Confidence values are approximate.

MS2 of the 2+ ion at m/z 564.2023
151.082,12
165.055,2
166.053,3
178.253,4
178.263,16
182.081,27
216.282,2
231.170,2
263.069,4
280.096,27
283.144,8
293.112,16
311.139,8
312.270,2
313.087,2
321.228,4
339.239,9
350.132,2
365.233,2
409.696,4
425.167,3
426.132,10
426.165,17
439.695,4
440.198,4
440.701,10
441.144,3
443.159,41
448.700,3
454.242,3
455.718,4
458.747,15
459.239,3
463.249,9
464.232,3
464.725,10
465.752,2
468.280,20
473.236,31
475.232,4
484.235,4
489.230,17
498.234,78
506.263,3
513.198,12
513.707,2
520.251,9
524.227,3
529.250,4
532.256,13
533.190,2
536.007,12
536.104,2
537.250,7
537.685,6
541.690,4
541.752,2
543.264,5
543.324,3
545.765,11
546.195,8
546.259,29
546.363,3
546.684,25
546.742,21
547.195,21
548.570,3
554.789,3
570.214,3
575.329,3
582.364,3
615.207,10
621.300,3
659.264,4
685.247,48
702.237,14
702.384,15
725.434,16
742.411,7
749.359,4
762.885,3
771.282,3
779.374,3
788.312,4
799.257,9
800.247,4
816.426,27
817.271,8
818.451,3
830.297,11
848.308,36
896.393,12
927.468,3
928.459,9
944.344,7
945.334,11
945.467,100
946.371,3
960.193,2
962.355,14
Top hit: YFDSGDYNM(ox), probability 0.99
Modified residues: oxidation on M9 | Elemental formula: C49H62N10O19S | Theoretical neutral mass: 1126.3913 Da | Share of listed intensity explained: 29% | Bond coverage: 7 of 8 | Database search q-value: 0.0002
Fragment ions: 166.053: y1, 280.096: y2, 443.159: y3, 615.207: y5, 702.237: y6, 817.271: y7, 311.139: b2, 426.165: b3, 513.198: b4, 570.214: b5, 685.247: b6, 848.308: b7, 962.355: b8, 263.069: y2-NH3, 426.132: y3-NH3, 799.257: y7-H2O, 800.247: y7-NH3, 830.297: b7-H2O, 944.344: b8-H2O, 945.334: b8-NH3, 283.144: a2, 350.132: int. FDS
Likely interfering peptide: KPIESFNEY (2+), giving 182.081: y1, 339.239: b3, 425.167: y3, 468.280: b4, 659.264: y5, 702.384: b6, 788.312: y6, 816.426: b7, 945.467: b8

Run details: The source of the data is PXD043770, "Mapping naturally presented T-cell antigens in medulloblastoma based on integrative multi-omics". Derived from Homo sapiens. Conditions of this sample: material: brain tumor tissue; clinical group: medulloblastoma; extract: HLA class I immunoprecipitation (W6/32). Note that the peptides were measured with no protease digestion. Acquired on Orbitrap Fusion Lumos with CID.